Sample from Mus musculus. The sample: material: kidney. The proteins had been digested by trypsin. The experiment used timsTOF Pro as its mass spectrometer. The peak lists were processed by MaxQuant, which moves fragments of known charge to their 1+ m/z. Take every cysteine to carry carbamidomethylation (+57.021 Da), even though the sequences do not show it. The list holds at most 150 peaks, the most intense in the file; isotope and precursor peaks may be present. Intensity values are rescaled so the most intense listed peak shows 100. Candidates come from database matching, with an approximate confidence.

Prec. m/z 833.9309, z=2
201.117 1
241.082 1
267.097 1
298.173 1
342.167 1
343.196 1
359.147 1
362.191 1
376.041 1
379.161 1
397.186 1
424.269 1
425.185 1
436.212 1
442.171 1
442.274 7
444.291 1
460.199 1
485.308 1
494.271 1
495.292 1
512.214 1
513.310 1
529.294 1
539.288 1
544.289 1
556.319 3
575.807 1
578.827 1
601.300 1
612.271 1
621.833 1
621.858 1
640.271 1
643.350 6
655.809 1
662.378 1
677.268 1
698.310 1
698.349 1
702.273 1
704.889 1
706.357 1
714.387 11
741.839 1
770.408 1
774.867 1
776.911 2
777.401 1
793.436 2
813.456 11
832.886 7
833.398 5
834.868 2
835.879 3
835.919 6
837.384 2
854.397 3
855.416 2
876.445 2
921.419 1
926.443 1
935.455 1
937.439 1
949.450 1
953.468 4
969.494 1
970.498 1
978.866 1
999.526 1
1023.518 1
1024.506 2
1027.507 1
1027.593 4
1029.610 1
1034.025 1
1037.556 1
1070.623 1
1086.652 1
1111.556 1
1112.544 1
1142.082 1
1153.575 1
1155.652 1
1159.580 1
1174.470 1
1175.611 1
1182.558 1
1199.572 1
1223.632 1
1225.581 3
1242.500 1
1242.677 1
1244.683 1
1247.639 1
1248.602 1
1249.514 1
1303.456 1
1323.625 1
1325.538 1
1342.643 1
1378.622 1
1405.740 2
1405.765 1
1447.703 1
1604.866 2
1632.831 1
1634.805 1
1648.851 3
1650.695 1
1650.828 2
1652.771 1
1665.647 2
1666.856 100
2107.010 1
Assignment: GGFYSQK[hydroxyisobutyryl]VASNPGLR
Chance of being right: 90%
Modified residues: hydroxyisobutyrylation on K7 | Molecular formula: C74H115N21O23 | Error: -0.1 ppm | Matched intensity: 68% | Backbone bonds with an ion: 10 of 14 | Organism: Mus musculus
Peak labels: YSQ internal (379.161) | a4 (397.186) | y4-H2O (424.269) | b4 (425.185) | y4 (442.274) | b5 (512.214) | SQK[hydroxyisobutyryl]V internal (529.294) | y5-NH3 (539.288) | y5 (556.319) | b6 (640.271) | y6 (643.350) | y7 (714.387) | y13++ (776.911) | y8 (813.456) | b7-NH3 (837.384) | b7 (854.397) | b8-H2O (935.455) | b8 (953.468) | b9 (1024.506) | y9 (1027.593) | y10 (1155.652) | b11 (1225.581) | y11 (1242.677) | y12 (1405.740) | prec (1666.856)